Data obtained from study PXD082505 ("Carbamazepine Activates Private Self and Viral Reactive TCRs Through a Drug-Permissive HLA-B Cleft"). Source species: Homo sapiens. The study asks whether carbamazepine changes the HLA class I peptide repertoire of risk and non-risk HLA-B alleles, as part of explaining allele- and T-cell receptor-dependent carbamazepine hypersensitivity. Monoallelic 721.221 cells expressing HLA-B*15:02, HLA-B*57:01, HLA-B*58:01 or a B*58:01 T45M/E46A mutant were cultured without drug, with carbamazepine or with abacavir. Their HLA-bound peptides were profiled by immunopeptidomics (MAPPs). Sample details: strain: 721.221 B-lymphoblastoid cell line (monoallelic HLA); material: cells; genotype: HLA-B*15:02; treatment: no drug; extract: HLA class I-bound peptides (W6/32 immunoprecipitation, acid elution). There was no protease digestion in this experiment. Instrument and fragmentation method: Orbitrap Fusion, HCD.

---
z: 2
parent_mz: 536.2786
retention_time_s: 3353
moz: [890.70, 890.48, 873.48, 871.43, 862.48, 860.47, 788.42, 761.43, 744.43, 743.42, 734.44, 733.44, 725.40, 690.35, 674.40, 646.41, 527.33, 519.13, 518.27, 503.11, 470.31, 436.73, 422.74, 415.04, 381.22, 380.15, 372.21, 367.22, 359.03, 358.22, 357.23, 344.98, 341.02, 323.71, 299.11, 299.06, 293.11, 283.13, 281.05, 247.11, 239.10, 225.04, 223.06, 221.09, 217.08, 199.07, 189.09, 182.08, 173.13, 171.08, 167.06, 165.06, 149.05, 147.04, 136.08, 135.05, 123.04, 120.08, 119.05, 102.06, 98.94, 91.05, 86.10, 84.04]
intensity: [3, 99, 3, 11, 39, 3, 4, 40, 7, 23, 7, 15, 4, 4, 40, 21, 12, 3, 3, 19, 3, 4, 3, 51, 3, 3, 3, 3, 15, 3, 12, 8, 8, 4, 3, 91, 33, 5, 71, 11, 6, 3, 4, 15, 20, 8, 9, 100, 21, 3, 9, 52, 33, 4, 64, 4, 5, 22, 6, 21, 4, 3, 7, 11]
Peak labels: 182.08: y1, 890.48: b8, 136.08: imm Y, 761.43: b7, 674.40: b6, 862.48: a8, 293.11: y2-H2O, 743.42: b7-H2O, 120.08: imm F, 102.06: imm E, 646.41: a6, 173.13: a2, 217.08: int. SE, 733.44: a7, 527.33: b5, 357.23: b3, 871.43: y7, 84.04: imm E-H2O, 189.09: int. SE-CO, 199.07: int. SE-H2O, 86.10: imm L/I, 436.73: b8-H2O²⁺, 380.15: y3-H2O, 470.31: b4, 381.22: b7²⁺, 372.21: b7-H2O²⁺
Match: SLRLGFSEY
How sure: 0.99
PTMs: none
Chemical formula: C49H74N12O15
Theoretical neutral mass: 1070.5397 Da
Share of listed intensity explained: 57%
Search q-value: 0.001
Source protein: DNA replication licensing factor MCM6 (MCM6, Q14566)
Observed mass: 1070.543 Da
Order not fixed by the main ion series: S1-L2